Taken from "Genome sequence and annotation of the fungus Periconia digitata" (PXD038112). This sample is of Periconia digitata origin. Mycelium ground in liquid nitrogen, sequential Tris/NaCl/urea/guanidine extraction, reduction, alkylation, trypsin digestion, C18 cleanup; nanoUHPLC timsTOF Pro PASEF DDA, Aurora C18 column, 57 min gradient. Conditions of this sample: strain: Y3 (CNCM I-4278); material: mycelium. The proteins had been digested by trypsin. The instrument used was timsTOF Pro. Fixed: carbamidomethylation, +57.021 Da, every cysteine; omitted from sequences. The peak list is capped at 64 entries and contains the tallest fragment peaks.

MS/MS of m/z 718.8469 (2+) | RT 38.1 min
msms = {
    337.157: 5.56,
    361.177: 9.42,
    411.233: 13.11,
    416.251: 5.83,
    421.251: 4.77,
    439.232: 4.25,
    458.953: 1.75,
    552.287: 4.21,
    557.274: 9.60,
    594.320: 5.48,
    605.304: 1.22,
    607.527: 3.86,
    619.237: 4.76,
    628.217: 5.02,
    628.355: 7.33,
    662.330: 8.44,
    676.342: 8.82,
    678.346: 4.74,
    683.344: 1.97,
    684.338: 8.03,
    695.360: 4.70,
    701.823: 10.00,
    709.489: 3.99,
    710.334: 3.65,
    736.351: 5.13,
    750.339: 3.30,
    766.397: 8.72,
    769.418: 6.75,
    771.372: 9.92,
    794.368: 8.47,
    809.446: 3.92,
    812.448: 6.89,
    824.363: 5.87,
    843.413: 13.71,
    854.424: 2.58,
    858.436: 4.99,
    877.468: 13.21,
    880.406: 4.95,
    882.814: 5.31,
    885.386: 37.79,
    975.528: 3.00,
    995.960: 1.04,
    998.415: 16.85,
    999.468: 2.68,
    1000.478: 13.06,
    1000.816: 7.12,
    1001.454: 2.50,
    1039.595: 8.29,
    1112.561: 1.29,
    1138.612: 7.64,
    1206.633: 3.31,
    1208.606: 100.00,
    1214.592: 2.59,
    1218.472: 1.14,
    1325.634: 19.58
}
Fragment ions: 421.25: y3 +FVR, 552.29: y4 +M, 683.34: y5 +M, 885.39: y7 +DS, 1208.61: y10 +PLL, 439.23: b4, 736.35: b7-H2O, 998.42: b9-H2O, 411.23: a4, 710.33: p-NH3(2+)
Proposed sequence: NNPLLDSMMFVR - confident, 99%
Mods: none; Elemental formula: C62H101N17O18S2; Error: -11.1 ppm; Intensity explained: 41%; Backbone bonds with an ion: 6 of 11; Protein's organism: Periconia digitata; Precursor neutral mass: 1435.679 Da; Stretches of unproven order: P3-L4, D6-S7, F10-R12